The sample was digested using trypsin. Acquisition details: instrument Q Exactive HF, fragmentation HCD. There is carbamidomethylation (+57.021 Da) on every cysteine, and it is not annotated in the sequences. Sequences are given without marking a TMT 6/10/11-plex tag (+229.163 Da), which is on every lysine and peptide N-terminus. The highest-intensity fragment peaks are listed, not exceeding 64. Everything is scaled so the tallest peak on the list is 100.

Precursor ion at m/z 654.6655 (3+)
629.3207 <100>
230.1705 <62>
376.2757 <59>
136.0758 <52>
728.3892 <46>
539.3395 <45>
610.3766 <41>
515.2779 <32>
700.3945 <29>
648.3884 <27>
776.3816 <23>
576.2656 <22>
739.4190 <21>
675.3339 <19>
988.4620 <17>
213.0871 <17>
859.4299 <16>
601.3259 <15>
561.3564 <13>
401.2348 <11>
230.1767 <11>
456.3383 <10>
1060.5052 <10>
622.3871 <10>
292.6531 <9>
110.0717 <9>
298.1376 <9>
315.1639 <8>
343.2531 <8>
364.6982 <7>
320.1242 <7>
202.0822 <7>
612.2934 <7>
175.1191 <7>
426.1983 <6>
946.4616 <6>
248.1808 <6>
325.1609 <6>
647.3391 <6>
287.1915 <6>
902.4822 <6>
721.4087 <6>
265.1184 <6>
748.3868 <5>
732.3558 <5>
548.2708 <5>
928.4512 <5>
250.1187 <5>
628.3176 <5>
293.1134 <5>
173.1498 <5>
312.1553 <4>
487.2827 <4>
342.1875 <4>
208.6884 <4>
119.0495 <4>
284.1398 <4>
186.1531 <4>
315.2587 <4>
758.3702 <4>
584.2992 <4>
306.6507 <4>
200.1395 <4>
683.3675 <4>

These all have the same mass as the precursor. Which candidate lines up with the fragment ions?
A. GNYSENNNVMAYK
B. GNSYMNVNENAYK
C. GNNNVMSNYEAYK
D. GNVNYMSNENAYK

The peptide is GNNNVMSNYEAYK (C). The b and y ion matches total 5 for A, 5 for B, 13 for C and 5 for D.

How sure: very high, 99%
Ion assignments: 376.28 is y1, 539.34 is y2, 610.38 is y3, 739.42 is y4, 902.48 is y5, 287.19 is b1, 401.23 is b2, 515.28 is b3, 629.32 is b4, 728.39 is b5, 859.43 is b6, 946.46 is b7, 1060.51 is b8, 721.41 is y4-H2O, 612.29 is b4-NH3, 928.45 is b7-H2O, 487.28 is a3, 601.33 is a4, 700.39 is a5, 202.08 is internal SN, 265.12 is internal YE-CO, 293.11 is internal YE, 136.08 is Y immonium, 230.17 is cleaved tag